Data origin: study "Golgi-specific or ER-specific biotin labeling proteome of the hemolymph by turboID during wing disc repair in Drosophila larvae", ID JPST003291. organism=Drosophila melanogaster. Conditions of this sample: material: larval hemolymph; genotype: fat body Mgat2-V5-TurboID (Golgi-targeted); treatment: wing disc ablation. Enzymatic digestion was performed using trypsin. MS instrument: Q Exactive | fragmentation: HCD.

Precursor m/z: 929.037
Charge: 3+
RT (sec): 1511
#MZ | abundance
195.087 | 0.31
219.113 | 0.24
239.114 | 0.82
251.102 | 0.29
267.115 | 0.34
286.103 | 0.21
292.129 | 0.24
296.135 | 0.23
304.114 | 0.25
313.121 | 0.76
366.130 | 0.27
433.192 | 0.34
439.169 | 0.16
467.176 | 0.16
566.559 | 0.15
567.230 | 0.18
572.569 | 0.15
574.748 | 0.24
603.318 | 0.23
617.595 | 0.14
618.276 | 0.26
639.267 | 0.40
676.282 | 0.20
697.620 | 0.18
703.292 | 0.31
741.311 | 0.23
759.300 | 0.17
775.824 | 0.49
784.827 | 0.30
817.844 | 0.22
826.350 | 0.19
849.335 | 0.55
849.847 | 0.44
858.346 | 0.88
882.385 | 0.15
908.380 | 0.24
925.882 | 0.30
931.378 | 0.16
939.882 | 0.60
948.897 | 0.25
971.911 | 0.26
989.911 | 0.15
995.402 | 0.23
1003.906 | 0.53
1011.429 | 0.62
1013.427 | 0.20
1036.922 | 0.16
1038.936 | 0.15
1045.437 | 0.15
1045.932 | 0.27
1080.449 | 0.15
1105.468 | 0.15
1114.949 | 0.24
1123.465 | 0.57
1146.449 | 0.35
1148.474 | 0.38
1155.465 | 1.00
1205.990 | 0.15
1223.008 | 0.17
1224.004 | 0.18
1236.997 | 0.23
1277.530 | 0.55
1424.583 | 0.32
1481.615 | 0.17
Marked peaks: 313.121 = y2 +MY, 239.114 = b2 +TH, 296.135 = b3 +G, 433.192 = b4 +H, 618.276 = b6 +GQ, 882.385 = b8 +TY, 1011.429 = b9 +E, 1148.474 = b10 +H, 574.748 = b10^2, 1277.530 = b11 +E, 639.267 = b11^2, 1424.583 = b12 +F, 1481.615 = b13 +G, 741.311 = b13^2, 784.827 = b14^2 +S, 858.346 = b15^2 +M(ox), 939.882 = b16^2 +Y, 1003.906 = b17^2 +Q, 1155.465 = b20^2 +TSD, 1236.997 = b21^2 +Y, 775.824 = b14-H2O^2, 849.335 = b15-H2O^2, 995.402 = b17-NH3^2, 1045.437 = b18-H2O^2, 1146.449 = b20-H2O^2, 195.087 = HG internal, 286.103 = TSD-H2O internal, 292.129 = YQ internal, 304.114 = TSD internal, 366.130 = SDY internal, 467.176 = TSDY internal, 1045.932 = b18-H2O^2 M+1
Putative IDs:
- THGHGQTYEHEFGSM(ox)YQTSDYMY (99%)
Molecular formula: C121H161N31O42S2; Cleavages seen: 16 of 22; Neutral mass: 2784.089 Da; Cleavage: one end was not made by the enzyme